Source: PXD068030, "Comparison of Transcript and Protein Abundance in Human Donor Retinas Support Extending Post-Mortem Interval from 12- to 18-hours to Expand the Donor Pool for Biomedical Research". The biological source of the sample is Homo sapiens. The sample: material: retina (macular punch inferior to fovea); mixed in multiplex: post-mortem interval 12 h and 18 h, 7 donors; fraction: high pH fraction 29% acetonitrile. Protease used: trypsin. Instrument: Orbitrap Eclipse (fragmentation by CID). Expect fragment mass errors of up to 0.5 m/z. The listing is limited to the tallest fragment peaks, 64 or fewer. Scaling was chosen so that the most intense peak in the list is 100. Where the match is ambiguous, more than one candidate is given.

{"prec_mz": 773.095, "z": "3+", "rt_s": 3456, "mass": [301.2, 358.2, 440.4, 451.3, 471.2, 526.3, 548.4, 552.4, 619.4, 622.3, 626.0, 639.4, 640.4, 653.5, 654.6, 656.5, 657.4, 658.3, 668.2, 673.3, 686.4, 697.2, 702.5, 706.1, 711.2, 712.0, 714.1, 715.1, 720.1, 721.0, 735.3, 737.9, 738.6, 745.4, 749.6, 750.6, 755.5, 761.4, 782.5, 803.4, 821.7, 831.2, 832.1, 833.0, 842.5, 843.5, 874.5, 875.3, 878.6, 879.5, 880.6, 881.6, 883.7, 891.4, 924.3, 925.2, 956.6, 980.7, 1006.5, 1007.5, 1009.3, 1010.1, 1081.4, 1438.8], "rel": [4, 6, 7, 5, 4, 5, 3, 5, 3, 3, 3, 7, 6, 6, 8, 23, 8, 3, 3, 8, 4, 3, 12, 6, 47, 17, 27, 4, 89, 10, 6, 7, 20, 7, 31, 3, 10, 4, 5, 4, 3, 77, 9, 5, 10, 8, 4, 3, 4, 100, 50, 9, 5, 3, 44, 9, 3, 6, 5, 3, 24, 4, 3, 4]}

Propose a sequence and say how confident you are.
NWGLSVYADK(tmtpro)PETTK(tmtpro) (99%)

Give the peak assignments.
879.5 = y_5, 720.1 = b_10++, 831.2 = y_9++, 711.2 = b_10-H2O++, 924.3 = y_11++, 749.6 = y_8++, 714.1 = y_7++, 1009.3 = y_13++, 656.5 = y_6++, 440.4 = y_5++, 639.4 = b_6-H2O, 653.5 = y_3, 358.2 = b_3, 980.7 = y_12++, 552.4 = y_2, 451.3 = y_1, 1006.5 = b_9, 782.5 = y_4, 883.7 = b_13++, 1438.8 = b_10, 471.2 = b_4, 301.2 = b_2, 1007.5 = b_9 isotope, 891.4 = b_8